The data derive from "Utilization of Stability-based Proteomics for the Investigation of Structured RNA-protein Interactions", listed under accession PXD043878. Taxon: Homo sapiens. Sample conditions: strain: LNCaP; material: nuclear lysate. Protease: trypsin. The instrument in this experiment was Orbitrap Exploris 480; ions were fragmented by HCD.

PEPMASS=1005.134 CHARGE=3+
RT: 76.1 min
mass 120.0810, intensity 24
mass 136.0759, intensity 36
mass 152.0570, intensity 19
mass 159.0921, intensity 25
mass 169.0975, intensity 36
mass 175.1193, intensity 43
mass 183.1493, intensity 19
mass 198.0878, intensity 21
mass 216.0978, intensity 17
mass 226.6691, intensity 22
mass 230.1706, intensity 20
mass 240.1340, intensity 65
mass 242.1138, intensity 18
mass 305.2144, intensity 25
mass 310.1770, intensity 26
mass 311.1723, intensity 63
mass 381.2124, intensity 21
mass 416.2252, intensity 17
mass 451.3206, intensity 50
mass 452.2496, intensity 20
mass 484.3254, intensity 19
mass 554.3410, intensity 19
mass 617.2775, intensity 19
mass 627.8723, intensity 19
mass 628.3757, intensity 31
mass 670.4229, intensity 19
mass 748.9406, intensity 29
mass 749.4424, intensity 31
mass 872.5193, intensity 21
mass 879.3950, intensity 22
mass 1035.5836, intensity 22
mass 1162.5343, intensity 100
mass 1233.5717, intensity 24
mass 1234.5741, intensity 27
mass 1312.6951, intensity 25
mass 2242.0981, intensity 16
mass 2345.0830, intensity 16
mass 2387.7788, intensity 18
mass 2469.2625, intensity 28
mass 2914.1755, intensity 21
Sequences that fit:
- [Acetyl]-AVPAAAMGPSALGQSGPGSMAPWCSVSSGPSR - very likely
Modifications: acetylation on the N-terminus
Calculated monoisotopic mass: 3012.3892 Da
Share of listed intensity explained: 44%
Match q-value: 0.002
Order not shown by the fragments: A1-P3, A6-M20, P22-W23, C24-S28, G29-S31
Assigned peaks:
mz,ion
159.0921,immonium W
175.1193,y1
240.1340,PAA internal
242.1138,GPS internal
310.1770,b3
311.1723,PAAA internal
381.2124,b4
416.2252,y4
452.2496,b5
617.2775,y12++
879.3950,y9
1162.5343,y11
1233.5717,y12
1234.5741,y12 iso1